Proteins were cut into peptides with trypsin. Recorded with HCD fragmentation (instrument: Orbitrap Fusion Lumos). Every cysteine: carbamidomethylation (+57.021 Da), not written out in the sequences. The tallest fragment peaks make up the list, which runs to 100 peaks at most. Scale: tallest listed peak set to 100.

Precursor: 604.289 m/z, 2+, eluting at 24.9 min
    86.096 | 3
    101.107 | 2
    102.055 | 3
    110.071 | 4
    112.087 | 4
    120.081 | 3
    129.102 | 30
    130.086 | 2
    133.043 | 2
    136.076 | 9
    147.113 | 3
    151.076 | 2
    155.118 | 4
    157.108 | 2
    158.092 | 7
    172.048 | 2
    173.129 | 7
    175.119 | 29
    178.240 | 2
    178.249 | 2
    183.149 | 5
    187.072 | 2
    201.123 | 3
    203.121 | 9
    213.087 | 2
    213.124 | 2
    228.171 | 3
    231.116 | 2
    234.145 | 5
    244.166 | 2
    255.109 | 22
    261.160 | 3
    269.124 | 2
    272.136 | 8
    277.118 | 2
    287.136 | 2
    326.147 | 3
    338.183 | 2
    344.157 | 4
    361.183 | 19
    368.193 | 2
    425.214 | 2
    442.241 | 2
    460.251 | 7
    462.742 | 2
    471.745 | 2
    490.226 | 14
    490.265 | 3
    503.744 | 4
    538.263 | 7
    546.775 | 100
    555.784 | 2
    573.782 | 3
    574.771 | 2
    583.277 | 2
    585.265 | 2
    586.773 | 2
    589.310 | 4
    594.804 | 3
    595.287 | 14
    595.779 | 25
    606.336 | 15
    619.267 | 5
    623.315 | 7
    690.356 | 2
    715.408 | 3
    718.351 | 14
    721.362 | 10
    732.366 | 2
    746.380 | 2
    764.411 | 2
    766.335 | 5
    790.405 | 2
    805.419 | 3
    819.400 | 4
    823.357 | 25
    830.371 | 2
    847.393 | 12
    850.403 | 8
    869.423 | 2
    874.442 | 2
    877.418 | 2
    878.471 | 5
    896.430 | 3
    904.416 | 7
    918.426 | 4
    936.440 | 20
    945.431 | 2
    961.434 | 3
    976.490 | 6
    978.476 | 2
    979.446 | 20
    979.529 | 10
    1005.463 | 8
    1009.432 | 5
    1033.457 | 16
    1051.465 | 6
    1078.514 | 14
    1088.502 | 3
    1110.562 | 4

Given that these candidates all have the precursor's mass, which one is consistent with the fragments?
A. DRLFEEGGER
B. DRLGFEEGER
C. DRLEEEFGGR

B, namely DRLGFEEGER. Matched fragment ions of the b and y series: 9 for A, 15 for B and 6 for C.

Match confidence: 99%
Interpreted peaks:
* 86.10 = L/I immonium
* 102.06 = E immonium
* 112.09 = R-NH3 immonium
* 120.08 = F immonium
* 157.11 = y1-H2O
* 158.09 = y1-NH3
* 175.12 = y1
* 187.07 = internal EG
* 255.11 = b2-NH3
* 272.14 = b2
* 277.12 = internal FE
* 287.14 = y2-NH3
* 344.16 = y3-NH3
* 361.18 = y3
* 368.19 = b3-NH3
* 425.21 = b4-NH3
* 442.24 = b4
* 490.23 = y4
* 538.26 = y9-NH3++
* 546.78 = y9++
* 589.31 = b5
* 595.29 = precursor-H2O++
* 595.78 = precursor-NH3++
* 619.27 = y5
* 690.36 = a6
* 718.35 = b6
* 766.34 = y6
* 819.40 = a7
* 823.36 = y7
* 830.37 = b7-NH3
* 847.39 = b7
* 904.42 = b8
* 918.43 = y8-H2O
* 936.44 = y8
* 1005.46 = a9
* 1033.46 = b9